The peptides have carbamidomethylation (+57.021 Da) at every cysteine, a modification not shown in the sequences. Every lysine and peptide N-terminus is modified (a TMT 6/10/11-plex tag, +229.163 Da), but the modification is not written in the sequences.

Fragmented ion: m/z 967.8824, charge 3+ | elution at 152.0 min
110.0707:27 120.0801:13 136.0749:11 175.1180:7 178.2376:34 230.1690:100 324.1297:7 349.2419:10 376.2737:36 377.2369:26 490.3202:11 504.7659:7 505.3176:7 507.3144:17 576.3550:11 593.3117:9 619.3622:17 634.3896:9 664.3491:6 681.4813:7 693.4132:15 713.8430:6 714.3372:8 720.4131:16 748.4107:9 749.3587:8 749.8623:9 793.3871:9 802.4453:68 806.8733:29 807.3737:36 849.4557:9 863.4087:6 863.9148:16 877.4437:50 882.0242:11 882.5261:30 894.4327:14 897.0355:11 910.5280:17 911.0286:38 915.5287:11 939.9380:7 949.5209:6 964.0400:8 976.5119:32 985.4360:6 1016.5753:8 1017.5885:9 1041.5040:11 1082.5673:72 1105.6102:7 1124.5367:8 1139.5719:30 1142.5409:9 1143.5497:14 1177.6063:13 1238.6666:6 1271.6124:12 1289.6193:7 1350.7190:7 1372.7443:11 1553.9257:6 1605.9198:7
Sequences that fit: {"FLEEEVYPLLKPYESVMK": "99%"}
Modifications: only the fixed ones
Error: +1.2 ppm
Bond coverage: 12 of 17
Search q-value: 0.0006
Protein: Adenylosuccinate lyase (ADSL, A0ABI8ADP7)
Protein positions: 466-483
Peak annotations:
110.0707 27 ?
120.0801 13 imm. F
136.0749 11 imm. Y
175.1180 7 ?
178.2376 34 ?
230.1690 100 whole tag
324.1297 7 ?
349.2419 10 a1+
376.2737 36 y1+
377.2369 26 b1+
490.3202 11 b2+
504.7659 7 ?
505.3176 7 ?
507.3144 17 y2+
576.3550 11 ?
593.3117 9 ?
619.3622 17 b3+
634.3896 9 ?
664.3491 6 ?
681.4813 7 int PLLK
693.4132 15 y4+
713.8430 6 ?
714.3372 8 ?
720.4131 16 y8++
748.4107 9 b4+
749.3587 8 ?
749.8623 9 ?
793.3871 9 ?
802.4453 68 ?
806.8733 29 ?
807.3737 36 ?
849.4557 9 a5+
863.4087 6 ?
863.9148 16 ?
877.4437 50 b5+
882.0242 11 y11++
882.5261 30 ?
894.4327 14 ?
897.0355 11 ?
910.5280 17 b11++
911.0286 38 ?
915.5287 11 ?
939.9380 7 ?
949.5209 6 ?
964.0400 8 ?
976.5119 32 b6+
985.4360 6 ?
1016.5753 8 ?
1017.5885 9 ?
1041.5040 11 ?
1082.5673 72 y7+
1105.6102 7 ?
1124.5367 8 ?
1139.5719 30 b7+
1142.5409 9 ?
1143.5497 14 ?
1177.6063 13 ?
1238.6666 6 ?
1271.6124 12 ?
1289.6193 7 ?
1350.7190 7 ?
1372.7443 11 ?
1553.9257 6 ?
1605.9198 7 ?

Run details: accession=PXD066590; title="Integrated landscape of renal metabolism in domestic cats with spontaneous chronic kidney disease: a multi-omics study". Organism of origin: Felis catus. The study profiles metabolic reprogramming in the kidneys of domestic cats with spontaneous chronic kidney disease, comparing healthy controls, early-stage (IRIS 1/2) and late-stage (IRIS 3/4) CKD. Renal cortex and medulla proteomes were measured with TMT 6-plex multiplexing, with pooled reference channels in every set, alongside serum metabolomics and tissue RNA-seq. Experimental condition: material: kidney medulla. Digestion of the proteins employed trypsin. Instrument for these spectra: Orbitrap Fusion Lumos.